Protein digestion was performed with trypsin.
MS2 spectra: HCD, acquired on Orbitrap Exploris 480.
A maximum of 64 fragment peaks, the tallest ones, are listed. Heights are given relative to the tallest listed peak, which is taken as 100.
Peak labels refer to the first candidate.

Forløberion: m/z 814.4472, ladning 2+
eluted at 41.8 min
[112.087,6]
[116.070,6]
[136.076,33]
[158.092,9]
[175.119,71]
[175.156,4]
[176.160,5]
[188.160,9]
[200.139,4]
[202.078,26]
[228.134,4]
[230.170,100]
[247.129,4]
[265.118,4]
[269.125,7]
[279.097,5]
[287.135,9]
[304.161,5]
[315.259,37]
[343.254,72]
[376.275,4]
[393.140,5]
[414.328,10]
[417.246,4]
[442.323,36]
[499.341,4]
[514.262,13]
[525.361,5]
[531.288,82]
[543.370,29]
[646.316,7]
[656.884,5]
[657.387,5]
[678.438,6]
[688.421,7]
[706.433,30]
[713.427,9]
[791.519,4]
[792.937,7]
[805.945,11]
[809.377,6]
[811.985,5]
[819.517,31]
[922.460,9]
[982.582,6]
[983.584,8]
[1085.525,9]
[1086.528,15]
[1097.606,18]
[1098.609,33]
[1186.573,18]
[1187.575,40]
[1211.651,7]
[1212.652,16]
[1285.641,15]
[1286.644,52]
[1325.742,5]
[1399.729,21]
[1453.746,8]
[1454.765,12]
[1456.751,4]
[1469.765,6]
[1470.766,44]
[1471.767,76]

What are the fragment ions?
y1 +R = 175.119, y2 +E = 304.161, y3 +L = 417.246, y4 +N = 531.288, y5 +D = 646.316, y6 +Y = 809.377, y7 +L = 922.460, y8 +Y = 1085.525, y9 +T = 1186.573, y10 +V = 1285.641, b1 +[+229.1629]-L = 343.254, b2 +V = 442.323, b3 +T = 543.370, b4 +Y = 706.433, b5 +L = 819.517, b6 +Y = 982.582, b7 +D = 1097.606, b8 +N = 1211.651, y1-NH3 = 158.092, y2-NH3 = 287.135, y4-NH3 = 514.262, b3-H2O = 525.361, b4-H2O = 688.421, a1 = 315.259, a2 = 414.328, a4 = 678.438, a5 = 791.519, int(NL-CO) = 200.139, int(NL) = 228.134, int(TY) = 265.118, int(YD) = 279.097, int(YDN) = 393.140, imm(R-NH3) = 112.087, imm(Y) = 136.076, whole tag = 230.170

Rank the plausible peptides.
#1 [+229.1629]-LVTYLYDNLER	99%

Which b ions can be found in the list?
b1, b2, b3, b4, b5, b6, b7 and b8.